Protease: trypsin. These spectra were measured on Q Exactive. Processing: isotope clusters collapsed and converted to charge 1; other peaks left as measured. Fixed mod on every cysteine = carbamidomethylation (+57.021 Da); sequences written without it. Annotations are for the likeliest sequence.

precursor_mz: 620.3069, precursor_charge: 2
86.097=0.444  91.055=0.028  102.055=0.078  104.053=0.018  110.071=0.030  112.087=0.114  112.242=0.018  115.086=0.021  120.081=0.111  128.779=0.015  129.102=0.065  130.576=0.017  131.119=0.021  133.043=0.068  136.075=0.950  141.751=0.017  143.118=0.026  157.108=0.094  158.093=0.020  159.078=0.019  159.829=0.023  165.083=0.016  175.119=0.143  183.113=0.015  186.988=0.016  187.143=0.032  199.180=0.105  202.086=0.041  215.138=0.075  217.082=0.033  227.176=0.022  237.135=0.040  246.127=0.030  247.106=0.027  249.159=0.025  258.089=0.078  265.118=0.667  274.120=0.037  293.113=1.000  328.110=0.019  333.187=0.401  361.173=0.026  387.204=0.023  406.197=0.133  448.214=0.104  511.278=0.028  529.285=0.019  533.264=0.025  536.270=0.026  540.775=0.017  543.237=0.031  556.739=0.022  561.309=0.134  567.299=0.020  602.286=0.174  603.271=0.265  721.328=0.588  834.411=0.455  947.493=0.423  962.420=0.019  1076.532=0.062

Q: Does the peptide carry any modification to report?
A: No, nothing to report.

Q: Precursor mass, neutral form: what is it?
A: 1238.599 Da [(m/z − 1.00728) × 2].

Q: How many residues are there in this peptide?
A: Residues: 10.

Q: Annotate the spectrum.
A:
y1 +R: 175.12
y3 +GT: 333.19
y4 +D: 448.21
y6 +CL: 721.33
y7 +L: 834.41
y8 +L: 947.49
y9 +E: 1076.53
b2 +YE: 293.11
b3 +L: 406.20
y1-H2O: 157.11
y1-NH3: 158.09
a2: 265.12
internal-GT: 159.08
internal-LL-CO: 199.18
internal-LL: 227.18
internal-LC-CO: 246.13
internal-LC: 274.12
internal-LLC: 387.20
immonium L/I: 86.10
immonium E: 102.06
immonium R-NH3: 112.09
immonium C(cam): 133.04
immonium Y: 136.08

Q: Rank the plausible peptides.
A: {"YELLCLDGTR": 0.99}

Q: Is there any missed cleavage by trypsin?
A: None present.

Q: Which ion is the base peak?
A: The ion at m/z 293.113 is b2, corresponding to the first 2 residues (YE), charge 1+.